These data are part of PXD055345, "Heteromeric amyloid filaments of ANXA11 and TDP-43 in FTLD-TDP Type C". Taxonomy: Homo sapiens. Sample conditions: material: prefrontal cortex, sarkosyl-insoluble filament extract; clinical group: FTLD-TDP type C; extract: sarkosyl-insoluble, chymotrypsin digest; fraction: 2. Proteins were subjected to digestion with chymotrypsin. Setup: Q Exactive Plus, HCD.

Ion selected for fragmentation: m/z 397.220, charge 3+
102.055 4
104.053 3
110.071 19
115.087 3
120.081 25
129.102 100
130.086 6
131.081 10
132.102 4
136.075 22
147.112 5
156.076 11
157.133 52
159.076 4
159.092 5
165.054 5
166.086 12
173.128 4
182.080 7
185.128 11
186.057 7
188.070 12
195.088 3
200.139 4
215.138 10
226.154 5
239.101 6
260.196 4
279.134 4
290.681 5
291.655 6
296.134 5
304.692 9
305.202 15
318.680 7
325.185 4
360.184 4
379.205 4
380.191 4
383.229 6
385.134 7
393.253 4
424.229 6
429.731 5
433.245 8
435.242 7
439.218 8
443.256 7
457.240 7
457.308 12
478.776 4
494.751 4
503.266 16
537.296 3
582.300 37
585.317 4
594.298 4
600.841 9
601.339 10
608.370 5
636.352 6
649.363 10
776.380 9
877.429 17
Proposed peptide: AIKTGHPRYF, probability 99%
Elemental formula: C56H84N16O13
Theoretical neutral mass: 1188.6404 Da
Explained intensity: 39%
Bond coverage: 6 of 9
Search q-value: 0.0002
Organism: Homo sapiens
Neutral mass: 1188.638 Da
Residues whose order the peaks leave open: A1-I2, P7-Y9
Ion assignments:
110.071  immonium H
120.081  immonium F
136.075  immonium Y
157.133  a2
166.086  y1
185.128  b2
291.655  y4 2+
296.134  internal TGH
360.184  y5 2+
424.229  internal KTGH
439.218  y7 2+
494.751  y8-NH3 2+
503.266  y8 2+
582.300  y4
776.380  y6
877.429  y7